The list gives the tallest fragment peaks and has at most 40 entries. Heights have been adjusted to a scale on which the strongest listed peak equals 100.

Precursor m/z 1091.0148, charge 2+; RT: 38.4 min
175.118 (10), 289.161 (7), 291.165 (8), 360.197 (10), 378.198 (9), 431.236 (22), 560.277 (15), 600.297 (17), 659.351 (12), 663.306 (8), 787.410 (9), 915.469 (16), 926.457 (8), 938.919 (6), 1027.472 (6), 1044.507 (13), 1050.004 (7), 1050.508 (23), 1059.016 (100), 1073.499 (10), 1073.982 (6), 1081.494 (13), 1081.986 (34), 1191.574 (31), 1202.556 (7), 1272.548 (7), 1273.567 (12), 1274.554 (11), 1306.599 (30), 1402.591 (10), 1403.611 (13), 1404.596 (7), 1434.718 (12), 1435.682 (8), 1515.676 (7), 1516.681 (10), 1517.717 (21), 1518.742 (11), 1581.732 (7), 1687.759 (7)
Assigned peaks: {"y1": 175.12, "y2": 289.16, "y3": 360.20, "y4": 431.24, "y5": 560.28, "b5": 600.30, "y6": 659.35, "y7": 787.41, "y8": 915.47, "b8-CH4SO": 926.46, "y9-NH3": 1027.47, "y9": 1044.51, "precursor-CH4SO++": 1059.02, "y10": 1191.57, "y11": 1306.60, "y12": 1434.72, "y13": 1581.73}
Potential peptides: {"KLENDM[+15.9949]KDFEQQVEAANR": 0.99}
Precursor error: -0.8 ppm; Intensity explained: 56%; Backbone bonds with an ion: 13 of 17; Source protein: Myosin motor domain-containing protein (DPMN_026642, A0A9D4RDQ0); Residues: 1514-1531; Order not shown by the fragments: K1-D5

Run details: Taxon: Dreissena polymorpha. The digesting enzyme was trypsin. Spectrometer: Q Exactive.